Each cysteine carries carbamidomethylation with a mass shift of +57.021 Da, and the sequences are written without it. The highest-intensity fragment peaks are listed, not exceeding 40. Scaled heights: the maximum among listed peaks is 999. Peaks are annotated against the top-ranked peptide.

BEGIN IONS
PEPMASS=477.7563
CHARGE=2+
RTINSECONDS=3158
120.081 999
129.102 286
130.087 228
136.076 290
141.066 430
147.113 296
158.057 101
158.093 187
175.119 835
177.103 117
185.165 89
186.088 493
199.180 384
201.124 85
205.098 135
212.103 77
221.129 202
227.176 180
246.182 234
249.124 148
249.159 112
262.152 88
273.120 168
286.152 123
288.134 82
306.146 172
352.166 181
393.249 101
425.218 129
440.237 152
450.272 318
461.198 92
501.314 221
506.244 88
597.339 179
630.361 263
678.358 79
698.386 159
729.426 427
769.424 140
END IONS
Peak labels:
mz,ion
147.113,y1 +K
246.182,y2 +V
393.249,y3 +F
450.272,y4 +G
597.339,y5 +F
698.386,y6 +T
769.424,y7 +A
186.088,b3 +GGA
129.102,y1-H2O
130.087,y1-NH3
440.237,y9-H2O^2
158.093,a3
288.134,TFG-H2O internal
306.146,TFG internal
352.166,FGF internal
120.081,imm(F)
Match: GGAATFGFVK
Probability: 99%
Could also be: none
PTMs: none; Formula: C45H67N11O12; Calculated monoisotopic mass: 953.4971 Da; Error: +1.0 ppm; Bonds covered: 7 of 9; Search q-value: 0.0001; Organism: Proteus mirabilis; Observed mass: 953.498 Da

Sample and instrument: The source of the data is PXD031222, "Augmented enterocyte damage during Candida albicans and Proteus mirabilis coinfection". Species listed for the study: Candida albicans and Proteus mirabilis HI4320. Sample details: strain: HI4320; medium: KBM cell culture medium; treatment: none (unconditioned medium); time: 5 h. For digestion, trypsin was used. The experiment used Q Exactive HF as its mass spectrometer.